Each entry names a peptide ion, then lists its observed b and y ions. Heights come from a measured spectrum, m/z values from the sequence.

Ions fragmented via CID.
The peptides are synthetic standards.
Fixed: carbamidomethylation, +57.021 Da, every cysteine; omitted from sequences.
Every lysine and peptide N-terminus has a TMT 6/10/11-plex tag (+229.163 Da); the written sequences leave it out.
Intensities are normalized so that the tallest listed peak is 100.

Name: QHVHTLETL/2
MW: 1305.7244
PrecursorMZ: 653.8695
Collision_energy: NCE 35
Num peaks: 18
233.150 1 y2
358.229 3 b1
362.192 1 y3
366.211 8 b4(2+)
416.735 11 b5(2+)
473.277 17 b6(2+)
495.288 10 b2
537.798 100 b7(2+)
576.324 3 y5
588.322 22 b8(2+)
594.356 26 b3
713.383 11 y6
731.415 19 b4
812.451 2 y7
832.463 7 b5
945.547 4 b6
949.510 1 y8
1074.589 1 b7

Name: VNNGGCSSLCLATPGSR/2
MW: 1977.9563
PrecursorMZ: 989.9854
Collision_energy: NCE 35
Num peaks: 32
329.239 25 b1
416.225 42 y4
443.282 25 b2
487.758 33 y9(2+)
517.273 25 y5
531.274 17 y10(2+)
557.324 75 b3
588.310 33 y6
614.346 17 b4
654.805 17 y12(2+)
671.367 8 b5
701.394 25 y7
711.827 17 y14(2+)
825.870 25 y16(2+)
831.398 33 b6
861.425 67 y8
918.430 33 b7
974.509 67 y9
1005.462 17 b8
1061.541 17 y10
1118.546 33 b9
1148.573 33 y11
1278.577 17 b10
1308.604 17 y12
1365.625 25 y13
1391.661 33 b11
1422.646 100 y14
1462.698 33 b12
1536.689 42 y15
1563.746 83 b13
1650.732 25 y16
1804.852 17 b16

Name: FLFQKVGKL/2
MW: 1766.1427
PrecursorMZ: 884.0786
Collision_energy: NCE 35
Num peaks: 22
377.239 23 b1
489.360 10 y2
490.323 27 b2
501.857 4 y5(2+)
546.381 37 y3
561.857 9 b5(2+)
565.887 5 y6(2+)
611.392 7 b6(2+)
637.391 21 b3
639.421 12 y7(2+)
639.902 8 b7(2+)
645.450 31 y4
695.963 18 y8(2+)
765.450 17 b4
818.531 100 b8(2+)
1002.708 28 y5
1122.708 37 b5
1130.766 22 y6
1221.776 34 b6
1277.835 38 y7
1278.797 25 b7
1390.919 23 y8

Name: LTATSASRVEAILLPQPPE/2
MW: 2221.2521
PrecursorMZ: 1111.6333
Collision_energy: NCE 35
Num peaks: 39
342.166 31 y3
343.254 2 b1
515.339 1 b3
567.277 20 y5
623.354 2 b10(2+)
658.872 2 b11(2+)
680.361 14 y6
681.393 2 y12(2+)
703.419 1 b5
715.414 5 b12(2+)
771.956 14 b13(2+)
774.456 2 b6
793.445 5 y7
828.498 30 b14(2+)
854.467 1 y16(2+)
861.488 2 b7
877.025 3 b15(2+)
906.529 2 y8
940.510 2 y18(2+)
941.054 47 b16(2+)
977.567 2 y9
989.580 4 b17(2+)
1017.589 5 b8
1038.107 4 b18(2+)
1116.657 1 b9
1245.700 6 b10
1316.737 6 b11
1361.779 1 y12
1429.821 25 b12
1448.811 1 y13
1519.848 1 y14
1542.905 32 b13
1606.880 2 y15
1655.989 100 b14
1707.928 1 y16
1753.042 2 b15
1778.965 1 y17
1880.012 4 y18
1881.101 42 b16

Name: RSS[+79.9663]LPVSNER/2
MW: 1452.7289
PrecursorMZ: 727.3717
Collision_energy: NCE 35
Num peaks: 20
304.162 100 y2
386.271 25 b1
407.725 1 y7(2+)
418.204 8 y3
473.303 10 b2
475.257 5 b6(2+)
491.224 3 y8(2+)
505.237 12 y4
534.740 1 y9(2+)
575.795 3 b8(2+)
604.305 3 y5
640.302 10 b3
701.358 98 y6
753.386 15 b4
814.442 54 y7
949.507 11 b6
981.440 9 y8
1068.472 10 y9
1150.582 79 b8
1279.625 31 b9